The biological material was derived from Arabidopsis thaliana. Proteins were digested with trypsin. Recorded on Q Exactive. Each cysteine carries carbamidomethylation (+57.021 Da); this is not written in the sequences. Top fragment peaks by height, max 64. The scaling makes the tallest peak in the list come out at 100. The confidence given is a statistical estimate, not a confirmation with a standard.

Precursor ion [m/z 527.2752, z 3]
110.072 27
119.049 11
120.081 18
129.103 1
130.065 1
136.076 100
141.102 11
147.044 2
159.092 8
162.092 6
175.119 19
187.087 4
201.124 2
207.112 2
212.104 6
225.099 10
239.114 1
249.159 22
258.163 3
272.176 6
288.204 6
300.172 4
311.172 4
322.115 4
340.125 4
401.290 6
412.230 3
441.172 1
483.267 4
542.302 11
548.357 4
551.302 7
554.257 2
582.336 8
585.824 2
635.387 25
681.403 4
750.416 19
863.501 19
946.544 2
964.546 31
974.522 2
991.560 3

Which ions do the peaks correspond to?
175.12: y1 +R, 288.20: y2 +L, 401.29: y3 +I, 548.36: y4 +F, 635.39: y5 +S, 750.42: y6 +D, 863.50: y7 +L, 964.55: y8 +T, 551.30: y9^2 +H, 946.54: y8-18, 542.30: y9-18^2, 249.16: a2, 225.10: int. SH, 239.11: int. HT, 322.12: int. DSH-18, 340.13: int. DSH, 441.17: int. DSHT, 110.07: imm(H), 120.08: imm(F), 136.08: imm(Y)

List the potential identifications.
{"YLDSHTLDSFILR": 0.99}

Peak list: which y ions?
y1, y2, y3, y4, y5, y6, y7, y8 and y9.

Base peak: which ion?
The peak at m/z 136.076 comes from imm(Y), that is, the immonium ion of tyrosine.

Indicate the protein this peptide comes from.
Uncharacterized protein At1g65985 (At1g65985, Q8VYN0), residues 182 to 194; it is shared, with other genes numbering 1.

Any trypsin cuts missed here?
Zero.